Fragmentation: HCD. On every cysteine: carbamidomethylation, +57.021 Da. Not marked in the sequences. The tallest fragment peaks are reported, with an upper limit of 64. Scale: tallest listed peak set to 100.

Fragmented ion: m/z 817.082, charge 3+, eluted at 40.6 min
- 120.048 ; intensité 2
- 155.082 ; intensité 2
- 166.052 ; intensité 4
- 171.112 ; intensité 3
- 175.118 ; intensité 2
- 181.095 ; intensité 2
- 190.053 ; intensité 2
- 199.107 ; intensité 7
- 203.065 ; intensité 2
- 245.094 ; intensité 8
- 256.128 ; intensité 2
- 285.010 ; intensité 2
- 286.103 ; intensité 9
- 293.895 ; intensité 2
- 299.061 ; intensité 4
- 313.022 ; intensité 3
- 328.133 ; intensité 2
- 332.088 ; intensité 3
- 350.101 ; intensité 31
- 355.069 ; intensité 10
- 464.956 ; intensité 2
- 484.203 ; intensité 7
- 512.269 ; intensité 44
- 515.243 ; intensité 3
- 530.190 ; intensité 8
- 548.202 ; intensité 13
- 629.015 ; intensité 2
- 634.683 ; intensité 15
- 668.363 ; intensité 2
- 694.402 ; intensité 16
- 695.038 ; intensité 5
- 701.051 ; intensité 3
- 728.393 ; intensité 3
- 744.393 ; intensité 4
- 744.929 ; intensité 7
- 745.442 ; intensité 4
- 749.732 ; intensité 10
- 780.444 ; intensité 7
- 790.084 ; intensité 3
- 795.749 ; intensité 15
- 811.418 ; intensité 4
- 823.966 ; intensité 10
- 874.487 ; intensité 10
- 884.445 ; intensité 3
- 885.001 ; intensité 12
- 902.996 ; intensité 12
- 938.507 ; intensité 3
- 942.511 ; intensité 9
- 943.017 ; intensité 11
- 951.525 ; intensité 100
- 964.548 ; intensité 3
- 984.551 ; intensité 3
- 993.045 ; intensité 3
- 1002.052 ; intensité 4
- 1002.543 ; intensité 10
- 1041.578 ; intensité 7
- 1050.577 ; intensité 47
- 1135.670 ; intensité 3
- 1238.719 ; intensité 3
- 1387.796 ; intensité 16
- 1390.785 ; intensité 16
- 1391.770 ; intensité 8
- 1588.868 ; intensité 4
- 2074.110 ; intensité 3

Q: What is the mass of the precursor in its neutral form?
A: The value is 2448.224 Da, the product of (m/z − 1.00728) and 3.

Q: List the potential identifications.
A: SDM[Oxidation]PTPGTSATPGLRPGLGKPPAID
Estimated probability: 99%

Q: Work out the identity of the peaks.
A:
512.269 y5
964.548 y10
1387.796 y14
694.402 y14^2
744.929 y15^2
780.444 y16^2
823.966 y17^2
874.487 y18^2
902.996 y19^2
951.525 y20^2
1002.052 y21^2
1050.577 y22^2
749.732 y23^3
203.065 b2
350.101 b3
548.202 b5
942.511 y20-18^2
943.017 y20-17^2
993.045 y21-18^2
1041.578 y22-18^2
286.103 b3-64
332.088 b3-18
484.203 b5-64
530.190 b5-18
795.749 prec-64^3
811.418 prec-17^3
155.082 internal-PG
171.112 internal-GL
181.095 internal-PT-18
199.107 internal-PT
245.094 internal-M[Oxidation]P
256.128 internal-TPG
515.243 internal-PGTSAT